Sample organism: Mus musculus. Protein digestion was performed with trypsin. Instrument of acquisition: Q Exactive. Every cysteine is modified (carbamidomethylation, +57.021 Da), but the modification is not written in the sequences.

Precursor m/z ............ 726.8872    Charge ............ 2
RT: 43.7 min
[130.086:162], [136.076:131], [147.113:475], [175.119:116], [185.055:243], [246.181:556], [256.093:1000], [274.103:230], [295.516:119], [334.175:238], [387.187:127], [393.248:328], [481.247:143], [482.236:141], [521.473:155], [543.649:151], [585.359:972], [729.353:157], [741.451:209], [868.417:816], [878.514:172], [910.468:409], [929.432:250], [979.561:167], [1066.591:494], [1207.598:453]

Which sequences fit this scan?
DSALSTHK(+27.99)PIEVK 90%

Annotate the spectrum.
- y1, 147.113
- y2, 246.181
- y5, 585.359
- y6, 741.451
- y7, 878.514
- y8, 979.561
- y9, 1066.591
- b3, 274.103
- b4, 387.187
- b8, 868.417
- b11, 1207.598
- y1-NH3, 130.086
- b2-H2O, 185.055
- b3-H2O, 256.093
- int. STHK(+27.99), 482.236

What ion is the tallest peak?
m/z 256.093 is b3-H2O: the first 3 residues (DSA), charge 1+ after loss of water.